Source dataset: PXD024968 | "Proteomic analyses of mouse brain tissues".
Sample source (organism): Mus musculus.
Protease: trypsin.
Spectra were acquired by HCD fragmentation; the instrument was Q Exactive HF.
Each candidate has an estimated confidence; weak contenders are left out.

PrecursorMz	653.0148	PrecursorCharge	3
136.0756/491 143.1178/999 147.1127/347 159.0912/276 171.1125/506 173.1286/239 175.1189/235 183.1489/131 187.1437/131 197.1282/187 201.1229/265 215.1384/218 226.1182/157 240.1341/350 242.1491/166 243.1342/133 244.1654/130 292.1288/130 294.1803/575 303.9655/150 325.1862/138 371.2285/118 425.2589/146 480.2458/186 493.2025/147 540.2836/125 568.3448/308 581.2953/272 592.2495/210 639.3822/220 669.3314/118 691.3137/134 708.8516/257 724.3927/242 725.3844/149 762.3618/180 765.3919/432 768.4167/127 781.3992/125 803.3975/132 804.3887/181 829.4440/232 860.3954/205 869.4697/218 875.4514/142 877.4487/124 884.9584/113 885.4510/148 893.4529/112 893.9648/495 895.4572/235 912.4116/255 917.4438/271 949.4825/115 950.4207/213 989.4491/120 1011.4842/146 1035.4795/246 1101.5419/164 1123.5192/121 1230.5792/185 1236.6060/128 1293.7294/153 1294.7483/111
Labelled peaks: y1 = 147.11 | y2 = 294.18 | y4 = 480.25 | y5 = 581.30 | y7 = 781.40 | y8 = 895.46 | y10^2 = 540.28 | y11 = 1230.58 | y13^2 = 708.85 | y14^2 = 765.39 | y15^2 = 829.44 | y16^2 = 893.96 | b2 = 171.11 | b9 = 949.48 | y8-H2O = 877.45 | y16-H2O^2 = 884.96 | y16-NH3^2 = 885.45 | a2 = 143.12 | int(EKL) = 371.23
Proposed peptide: AVEKLSVEALNSLTGEFK, carrying a sodium ion in place of a proton (+21.982 Da) at an undetermined site
Reliability: 0.90
Measured neutral mass: 1956.023 Da